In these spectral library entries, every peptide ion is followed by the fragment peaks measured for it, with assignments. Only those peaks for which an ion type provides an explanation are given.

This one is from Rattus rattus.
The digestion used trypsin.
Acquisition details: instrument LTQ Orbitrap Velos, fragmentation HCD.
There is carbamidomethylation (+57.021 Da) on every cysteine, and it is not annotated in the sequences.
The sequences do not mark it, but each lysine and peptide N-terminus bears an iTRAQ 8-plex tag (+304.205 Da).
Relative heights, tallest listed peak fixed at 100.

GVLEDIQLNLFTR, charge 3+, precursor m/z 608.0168
[101.071] 13.13 <immonium Q>
[102.055] 10.21 <immonium E>
[112.087] 4.09 <immonium R-NH3>
[158.092] 10.00 <y1-NH3>
[175.119] 32.35 <y1>
[200.140] 13.02 <int. LN-CO>
[214.155] 4.28 <int. IQ-CO>
[215.140] 3.28 <int. LE-CO>
[221.128] 3.99 <int. FT-CO>
[225.124] 6.05 <int. LE-H2O>
[227.066] 9.96 <int. ED-H2O>
[228.135] 24.79 <int. LN>
[242.150] 8.45 <int. IQ>
[243.134] 6.83 <int. LE>
[245.077] 8.06 <int. ED>
[249.125] 4.38 <int. FT>
[258.157] 15.56 <y2-H2O>
[259.140] 10.99 <y2-NH3>
[276.167] 11.38 <y2>
[305.211] 3.85 <cleaved tag>
[341.219] 6.37 <int. LNL>
[356.193] 5.26 <int. QLN>
[358.160] 10.50 <int. LED>
[362.231] 74.22 <b1>
[375.203] 4.31 <int. NLF>
[406.208] 10.02 <y3-NH3>
[423.235] 18.25 <y3>
[433.304] 41.06 <a2>
[461.300] 100.00 <b2>
[536.320] 12.30 <y4>
[546.389] 5.44 <a3>
[574.384] 38.48 <b3>
[633.335] 9.59 <y5-NH3>
[650.361] 33.98 <y5>
[703.426] 17.09 <b4>
[763.446] 29.59 <y6>
[800.438] 3.65 <b5-H2O>
[818.454] 83.45 <b5>
[874.481] 12.27 <y7-NH3>
[891.506] 18.82 <y7>
[931.534] 6.04 <b6>
[1004.581] 3.66 <y8>
[1059.593] 4.13 <b7>
Probability correct: 99%

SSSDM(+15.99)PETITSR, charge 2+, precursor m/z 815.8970
[112.087] 19.05 <immonium R-NH3>
[158.093] 44.72 <y1-NH3>
[175.120] 97.32 <y1>
[245.125] 35.07 <y2-NH3>
[262.152] 38.54 <y2>
[298.178] 8.34 <int. TIT-H2O>
[310.140] 100.00 <int. PET-H2O>
[316.188] 7.68 <int. TIT>
[328.151] 67.82 <int. PET>
[346.173] 30.13 <y3-NH3>
[363.200] 18.15 <y3>
[392.242] 26.03 <b1>
[461.266] 8.50 <b2-H2O>
[476.284] 27.43 <y4>
[479.275] 9.69 <b2>
[548.295] 8.56 <b3-H2O>
[577.332] 35.04 <y5>
[663.324] 9.13 <b4-H2O>
[681.335] 51.54 <b4>
[764.371] 18.26 <b5-CH4SO>
[785.418] 7.40 <y7-H2O>
[803.428] 26.93 <y7>
[886.464] 26.40 <y8-CH4SO>
Probability correct: 99%

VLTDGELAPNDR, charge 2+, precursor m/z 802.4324
[102.055] 6.92 <immonium E>
[112.087] 12.43 <immonium R-NH3>
[158.092] 23.89 <y1-NH3>
[175.119] 100.00 <y1>
[256.093] 5.36 <int. TDG-H2O>
[273.119] 12.89 <y2-NH3>
[274.103] 16.86 <int. TDG>
[284.088] 6.29 <int. DGE-H2O>
[290.146] 8.66 <y2>
[300.155] 12.00 <int. GEL>
[302.098] 20.61 <int. DGE>
[305.209] 11.22 <cleaved tag>
[327.130] 34.11 <int. PND>
[376.283] 15.15 <a1>
[387.160] 16.81 <y3-NH3>
[403.145] 10.77 <int. TDGE>
[404.278] 38.92 <b1>
[484.215] 32.75 <y4-NH3>
[501.242] 22.95 <y4>
[517.361] 5.73 <b2>
[572.278] 9.91 <y5>
[685.364] 8.36 <y6>
[871.424] 9.37 <y8>
Probability correct: 99%

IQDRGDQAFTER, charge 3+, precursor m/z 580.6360
[101.071] 16.31 <immonium Q>
[102.055] 15.28 <immonium E>
[112.087] 16.61 <immonium R-NH3>
[158.093] 20.04 <y1-NH3>
[175.119] 100.00 <y1>
[287.135] 9.68 <y2-NH3>
[304.162] 11.08 <y2>
[305.210] 21.93 <cleaved tag>
[329.157] 10.66 <int. DRG>
[388.182] 7.89 <y3-NH3>
[390.299] 8.52 <a1>
[405.209] 17.87 <y3>
[418.294] 37.51 <b1>
[495.268] 48.29 <b6++>
[540.265] 11.41 <y9++>
[546.354] 8.50 <b2>
[552.278] 19.01 <y4>
[559.298] 39.07 <b7++>
[594.816] 17.22 <b8++>
[623.316] 19.58 <y5>
[661.381] 11.42 <b3>
[733.367] 7.71 <y6-H2O>
[734.351] 17.45 <y6-NH3>
[751.374] 35.54 <y6>
[923.424] 17.42 <y8>
Probability correct: 99%